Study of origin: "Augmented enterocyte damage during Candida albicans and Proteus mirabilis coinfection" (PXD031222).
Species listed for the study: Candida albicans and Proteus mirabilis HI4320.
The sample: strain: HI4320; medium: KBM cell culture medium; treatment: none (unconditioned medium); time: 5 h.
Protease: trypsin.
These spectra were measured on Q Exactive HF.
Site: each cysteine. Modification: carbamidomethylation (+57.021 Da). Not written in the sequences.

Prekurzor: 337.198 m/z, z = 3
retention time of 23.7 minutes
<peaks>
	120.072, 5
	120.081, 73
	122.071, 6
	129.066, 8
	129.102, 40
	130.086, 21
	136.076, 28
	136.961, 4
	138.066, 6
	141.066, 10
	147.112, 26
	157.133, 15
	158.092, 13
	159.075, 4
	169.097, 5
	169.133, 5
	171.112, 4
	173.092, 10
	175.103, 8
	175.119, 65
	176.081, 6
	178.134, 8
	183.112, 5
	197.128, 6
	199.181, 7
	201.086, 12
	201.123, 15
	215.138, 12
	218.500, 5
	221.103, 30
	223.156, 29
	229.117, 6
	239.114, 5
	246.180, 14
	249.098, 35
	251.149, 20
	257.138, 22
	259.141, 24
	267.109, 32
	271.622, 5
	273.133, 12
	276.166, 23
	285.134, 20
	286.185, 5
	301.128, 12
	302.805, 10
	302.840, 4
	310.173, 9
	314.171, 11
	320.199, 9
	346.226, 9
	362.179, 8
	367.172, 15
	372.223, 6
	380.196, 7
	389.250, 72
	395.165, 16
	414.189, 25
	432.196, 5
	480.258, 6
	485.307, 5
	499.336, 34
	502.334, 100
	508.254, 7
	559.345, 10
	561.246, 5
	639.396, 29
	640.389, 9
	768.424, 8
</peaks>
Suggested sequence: LGAEHIITR
Match probability: 99%
Close rivals: none
Calculated mass: 1008.5716 Da
Source protein: Possible zinc-binding dehydrogenase (PMI3630, B4EX29)
Residues: 190-198
Matched peaks: [(502.334, "y4"), (389.250, "y3"), (175.119, "y1"), (639.396, "y5"), (259.141, "y2-NH3"), (276.166, "y2"), (395.165, "int. GAEH"), (158.092, "y1-NH3"), (320.199, "y5^2"), (768.424, "y6"), (508.254, "b5"), (480.258, "a5"), (372.223, "y3-NH3"), (485.307, "y4-NH3"), (171.112, "b2")]